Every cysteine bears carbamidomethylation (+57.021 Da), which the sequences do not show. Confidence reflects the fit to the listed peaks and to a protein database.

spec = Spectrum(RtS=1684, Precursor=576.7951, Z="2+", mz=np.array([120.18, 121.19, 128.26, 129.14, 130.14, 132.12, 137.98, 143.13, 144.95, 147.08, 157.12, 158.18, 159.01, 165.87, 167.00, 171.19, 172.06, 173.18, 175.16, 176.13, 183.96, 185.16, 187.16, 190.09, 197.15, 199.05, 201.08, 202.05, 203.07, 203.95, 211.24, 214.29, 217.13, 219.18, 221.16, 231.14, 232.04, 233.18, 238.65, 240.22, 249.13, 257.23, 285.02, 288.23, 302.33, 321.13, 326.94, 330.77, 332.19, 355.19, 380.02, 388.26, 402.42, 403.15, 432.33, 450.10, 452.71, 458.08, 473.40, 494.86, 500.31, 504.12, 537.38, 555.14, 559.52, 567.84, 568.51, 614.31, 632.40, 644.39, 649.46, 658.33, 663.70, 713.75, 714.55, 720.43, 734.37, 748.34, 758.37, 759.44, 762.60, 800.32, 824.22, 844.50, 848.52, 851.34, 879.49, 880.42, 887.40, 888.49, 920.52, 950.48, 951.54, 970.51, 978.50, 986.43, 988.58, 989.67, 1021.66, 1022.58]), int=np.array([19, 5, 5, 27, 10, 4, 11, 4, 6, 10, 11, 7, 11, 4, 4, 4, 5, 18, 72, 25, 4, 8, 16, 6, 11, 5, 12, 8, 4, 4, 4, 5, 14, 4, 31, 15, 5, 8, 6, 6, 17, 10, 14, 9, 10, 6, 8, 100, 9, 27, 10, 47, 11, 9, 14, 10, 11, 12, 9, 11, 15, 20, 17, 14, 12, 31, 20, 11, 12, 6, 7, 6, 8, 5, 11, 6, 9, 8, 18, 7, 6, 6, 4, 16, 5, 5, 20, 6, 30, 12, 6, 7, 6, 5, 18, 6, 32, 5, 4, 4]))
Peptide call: FTEDRVMVR
P(correct): 99%
Modified residues: none; Chemical formula: C49H81N15O15S; Matched intensity: 34%; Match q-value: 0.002; Source protein: DNA-directed RNA polymerase subunit beta (rpoB, P60281); Location: 545-553; Precursor neutral mass: 1151.576 Da
Peak identities:
157.12  y1-H2O
175.16  y1
221.16  a2
231.14  b2-H2O
249.13  b2
257.23  y2-NH3
330.77  y5²⁺
388.26  y6²⁺ or y3-NH3
452.71  y7²⁺
567.84  p-H2O²⁺
649.46  b5
720.43  a6
748.34  b6
879.49  b7
880.42  b7 isotope
950.48  a8
978.50  b8

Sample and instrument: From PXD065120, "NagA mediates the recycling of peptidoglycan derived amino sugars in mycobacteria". The sample was prepared from Mycolicibacterium smegmatis. The protease here was trypsin. The mass spectrometer used for acquisition was Orbitrap Fusion. Fragments were measured at unit resolution, so match them within 0.5 m/z.